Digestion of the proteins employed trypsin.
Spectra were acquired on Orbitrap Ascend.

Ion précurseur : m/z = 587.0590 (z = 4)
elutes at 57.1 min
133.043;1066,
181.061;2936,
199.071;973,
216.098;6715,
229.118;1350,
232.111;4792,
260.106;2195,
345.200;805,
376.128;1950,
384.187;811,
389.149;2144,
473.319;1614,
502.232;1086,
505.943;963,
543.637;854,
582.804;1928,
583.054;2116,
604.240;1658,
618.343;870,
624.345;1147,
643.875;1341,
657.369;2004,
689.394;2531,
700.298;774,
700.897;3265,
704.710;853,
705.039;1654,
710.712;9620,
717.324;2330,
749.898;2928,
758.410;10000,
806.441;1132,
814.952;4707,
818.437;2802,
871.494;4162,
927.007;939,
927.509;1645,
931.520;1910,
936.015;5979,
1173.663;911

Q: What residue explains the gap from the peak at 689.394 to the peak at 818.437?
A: Spacing 129.043 -> glutamate (E), residue mass 129.043.

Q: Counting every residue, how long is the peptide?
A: The peptide has 20 residues.

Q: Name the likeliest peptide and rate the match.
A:
1) SQC[Carbamidomethyl]VELIDNINKIESEGLRK [0.99]

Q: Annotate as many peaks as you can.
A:
133.043: imm. C(cam)
199.071: b2-NH3+
216.098: b2+
229.118: internal-VE
232.111: internal-C[Carbamidomethyl]V-CO
260.106: internal-C[Carbamidomethyl]V
345.200: y6++
376.128: b3+
389.149: internal-C[Carbamidomethyl]VE
473.319: y4+
502.232: internal-C[Carbamidomethyl]VEL
505.943: y13+++
543.637: y14+++
582.804: parent-NH3++++
583.054: parent-NH3++++ iso1
604.240: b5+
624.345: y16+++
643.875: y11++
657.369: y17+++
689.394: y6+
700.298: b6-NH3+
700.897: y12++
710.712: y18+++
717.324: b6+
749.898: y13-NH3++
758.410: y13++
806.441: y14-NH3++
814.952: y14++
818.437: y7+
871.494: y15++
927.007: y16-H2O++
927.509: y16-NH3++
931.520: y8+
936.015: y16++
1173.663: y10+

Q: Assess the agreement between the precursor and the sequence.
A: m/z calculated: 587.0587. Resulting error: +0.5 ppm.

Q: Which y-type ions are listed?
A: y4, y6, y7, y8, y10, y11, y12, y13, y14, y15, y16, y17 and y18.